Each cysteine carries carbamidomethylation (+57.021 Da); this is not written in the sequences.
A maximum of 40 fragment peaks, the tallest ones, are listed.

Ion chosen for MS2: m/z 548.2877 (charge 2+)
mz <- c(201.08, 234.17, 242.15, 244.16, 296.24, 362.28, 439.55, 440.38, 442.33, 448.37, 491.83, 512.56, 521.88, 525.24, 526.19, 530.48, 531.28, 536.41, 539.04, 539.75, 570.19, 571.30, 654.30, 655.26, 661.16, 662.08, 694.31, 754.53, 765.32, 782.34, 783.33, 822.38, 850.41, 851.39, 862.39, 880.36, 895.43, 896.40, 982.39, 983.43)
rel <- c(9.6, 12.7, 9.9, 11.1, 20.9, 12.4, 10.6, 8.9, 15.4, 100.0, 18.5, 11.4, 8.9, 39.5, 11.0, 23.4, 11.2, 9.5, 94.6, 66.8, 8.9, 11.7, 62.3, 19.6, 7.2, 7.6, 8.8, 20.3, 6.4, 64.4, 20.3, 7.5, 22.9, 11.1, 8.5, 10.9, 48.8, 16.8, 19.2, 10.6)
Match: TVIQEQYSK (confidence 50%) or TIVQEQYSK (confidence 25%) or another sequence or form (confidence 25%)
Measured neutral mass: 1094.561 Da
Peak assignments (first sequence):
b2	201.08
y2	234.17
b3-H2O	296.24
b4	442.33
y7++	448.37
y4	525.24
y4 iso1	526.19
precursor-H2O++	539.04
b5	571.30
y5	654.30
y5 iso1	655.26
y6-NH3	765.32
y6	782.34
y6 iso1	783.33
b7	862.39
y7	895.43
y7 iso1	896.40

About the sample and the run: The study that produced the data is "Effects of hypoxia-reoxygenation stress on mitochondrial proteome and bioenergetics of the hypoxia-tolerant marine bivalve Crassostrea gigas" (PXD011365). The sample analysed here came from Magallana gigas. Sample conditions: material: gill mitochondria; extract: phosphoprotein-enriched mitochondrial proteins. Proteins were proteolysed with trypsin. Fragment tolerance: 0.5 m/z.